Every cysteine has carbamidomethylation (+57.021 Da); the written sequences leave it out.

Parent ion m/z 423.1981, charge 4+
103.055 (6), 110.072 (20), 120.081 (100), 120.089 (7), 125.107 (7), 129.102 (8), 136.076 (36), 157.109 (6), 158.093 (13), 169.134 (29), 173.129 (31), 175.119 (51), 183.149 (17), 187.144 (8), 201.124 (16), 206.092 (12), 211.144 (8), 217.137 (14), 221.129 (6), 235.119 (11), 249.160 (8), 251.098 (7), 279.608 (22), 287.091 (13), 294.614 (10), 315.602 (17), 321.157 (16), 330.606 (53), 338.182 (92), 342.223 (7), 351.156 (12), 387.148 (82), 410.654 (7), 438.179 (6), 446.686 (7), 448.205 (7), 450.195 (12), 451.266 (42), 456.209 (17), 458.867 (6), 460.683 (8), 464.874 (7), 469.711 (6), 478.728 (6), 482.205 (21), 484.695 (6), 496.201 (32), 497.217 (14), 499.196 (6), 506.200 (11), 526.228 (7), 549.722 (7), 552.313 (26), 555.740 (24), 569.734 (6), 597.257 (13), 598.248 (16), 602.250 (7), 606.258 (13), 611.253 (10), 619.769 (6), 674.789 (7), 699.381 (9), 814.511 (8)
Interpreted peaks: 175.119: y1 +R, 338.182: y2 +Y, 451.266: y3 +L, 552.313: y4 +T, 699.381: y5 +F, 464.874: y11^3+, 497.217: y12^3+ +P, 526.228: y13^3+ +S, 201.124: b2 +LS, 387.148: b7^2+, 460.683: b8^2+ +F, 496.201: b9^2+ +A, 569.734: b10^2+ +F, 157.109: y1-H2O, 158.093: y1-NH3, 321.157: y2-NH3, 611.253: b11-H2O^2+, 173.129: a2, 235.119: internal PH, 110.072: Imm-H, 120.081: Imm-F, 136.076: Imm-Y
Call: LSPHNADFAFTLYR + a calcium ion in place of two protons (+37.947 Da) (site open) (probable, 90%)
Organism: Salmo salar
Observed mass: 1688.763 Da

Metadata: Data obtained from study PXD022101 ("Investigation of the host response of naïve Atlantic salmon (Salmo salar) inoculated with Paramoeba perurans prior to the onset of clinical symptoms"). Taxonomy: Salmo salar. Conditions of this sample: material: blood serum. Proteolytic enzyme: trypsin. Measured on Q Exactive (HCD).